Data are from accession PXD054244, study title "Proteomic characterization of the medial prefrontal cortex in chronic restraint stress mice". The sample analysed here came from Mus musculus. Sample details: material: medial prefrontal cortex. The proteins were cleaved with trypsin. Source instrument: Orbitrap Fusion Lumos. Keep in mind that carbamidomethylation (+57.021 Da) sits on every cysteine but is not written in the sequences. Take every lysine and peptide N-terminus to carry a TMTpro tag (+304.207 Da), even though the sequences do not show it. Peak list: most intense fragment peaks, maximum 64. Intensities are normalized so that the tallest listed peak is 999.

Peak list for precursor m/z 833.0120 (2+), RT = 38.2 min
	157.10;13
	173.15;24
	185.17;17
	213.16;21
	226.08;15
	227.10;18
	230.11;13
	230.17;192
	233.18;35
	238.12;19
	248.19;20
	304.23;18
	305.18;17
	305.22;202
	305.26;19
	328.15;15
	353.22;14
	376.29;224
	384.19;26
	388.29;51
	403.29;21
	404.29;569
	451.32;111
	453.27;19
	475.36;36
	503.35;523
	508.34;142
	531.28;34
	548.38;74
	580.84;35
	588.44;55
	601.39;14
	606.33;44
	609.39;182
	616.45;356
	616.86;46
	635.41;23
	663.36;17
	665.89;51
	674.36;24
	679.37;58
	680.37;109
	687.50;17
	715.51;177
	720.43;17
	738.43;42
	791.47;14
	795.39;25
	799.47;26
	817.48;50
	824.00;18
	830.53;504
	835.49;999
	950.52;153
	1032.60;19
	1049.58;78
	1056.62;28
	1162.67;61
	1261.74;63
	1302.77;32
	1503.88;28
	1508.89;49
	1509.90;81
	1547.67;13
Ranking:
1. VVIVDPETGK (confident, 99%)
Chemical formula: C63[13C]14H131N13[15N]4O22; Theoretical neutral mass: 1664.0006 Da; Precursor error: +5.3 ppm; Matched intensity: 71%; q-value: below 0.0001; Protein: Plectin (Plec, Q9QXS1); Location: 4285-4294; Observed mass: 1664.009 Da; Residues whose order the peaks leave open: none
Ion assignments: 835.49 is y5+; 404.29 is b1+; 503.35 is b2+; 830.53 is b5+; 376.29 is a1+; 305.22 is cleaved tag; 609.39 is y3+; 715.51 is b4+; 950.52 is y6+; 508.34 is y2+; 451.32 is y1+; 1049.58 is y7+; 1261.74 is y9+; 1162.67 is y8+; 588.44 is a3+; 817.48 is y5-H2O+; 738.43 is y4+; 475.36 is a2+; 213.16 is VI internal; 227.10 is PE internal; 824.00 is parent-H2O++; 185.17 is VI-CO internal; 720.43 is y4-H2O+; 328.15 is PET internal